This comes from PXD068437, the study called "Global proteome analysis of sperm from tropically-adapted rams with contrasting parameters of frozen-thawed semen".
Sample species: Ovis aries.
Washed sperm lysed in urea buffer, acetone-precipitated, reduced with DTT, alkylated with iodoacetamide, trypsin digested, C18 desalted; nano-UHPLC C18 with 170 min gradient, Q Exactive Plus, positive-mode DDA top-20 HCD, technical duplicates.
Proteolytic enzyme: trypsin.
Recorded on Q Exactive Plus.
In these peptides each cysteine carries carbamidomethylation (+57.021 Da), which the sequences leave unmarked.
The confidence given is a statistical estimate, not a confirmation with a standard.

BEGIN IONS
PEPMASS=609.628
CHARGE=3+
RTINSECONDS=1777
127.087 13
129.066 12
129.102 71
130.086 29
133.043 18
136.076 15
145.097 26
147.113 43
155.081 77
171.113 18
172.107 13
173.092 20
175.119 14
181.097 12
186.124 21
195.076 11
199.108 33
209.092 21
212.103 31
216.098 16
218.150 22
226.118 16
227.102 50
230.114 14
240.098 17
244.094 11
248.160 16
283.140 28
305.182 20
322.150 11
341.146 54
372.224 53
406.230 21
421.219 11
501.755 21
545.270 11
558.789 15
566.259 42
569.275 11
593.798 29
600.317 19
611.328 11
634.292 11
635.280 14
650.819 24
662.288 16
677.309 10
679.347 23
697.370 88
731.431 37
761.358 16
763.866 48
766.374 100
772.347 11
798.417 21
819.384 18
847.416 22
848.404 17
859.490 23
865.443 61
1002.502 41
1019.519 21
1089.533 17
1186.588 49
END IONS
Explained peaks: 129.102 y1-H2O; 130.086 y1-NH3; 133.043 C(cam) immonium; 145.097 a2; 147.113 y1; 155.081 b2-H2O; 173.092 b2; 199.108 internal PE-CO; 209.092 internal PE-H2O; 212.103 internal NP; 216.098 internal EN-CO; 218.150 y2; 226.118 internal QP; 227.102 internal PE; 230.114 internal TQ; 244.094 internal EN; 283.140 b3-H2O; 305.182 y3; 322.150 internal PSH; 341.146 internal PEN; 406.230 y4; 421.219 internal PSHV; 501.755 y9++; 545.270 y10++; 566.259 y5; 593.798 y11++; 650.819 y12++; 662.288 internal PENPSH; 679.347 y6; 763.866 y14++; 766.374 y7; 819.384 y15-NH3++; 865.443 y8; 1002.502 y9; 1089.533 y10; 1186.588 y11
Putative peptide: ATQPENPSHVSICTSAK (confidence 0.99)
Mods: only the fixed ones | Elemental formula: C75H123N23O28S | Monoisotopic mass: 1825.8629 Da | Bond coverage: 14 of 16 | Precursor neutral mass: 1825.862 Da | Order taken from the database: A1-T2, P4-E5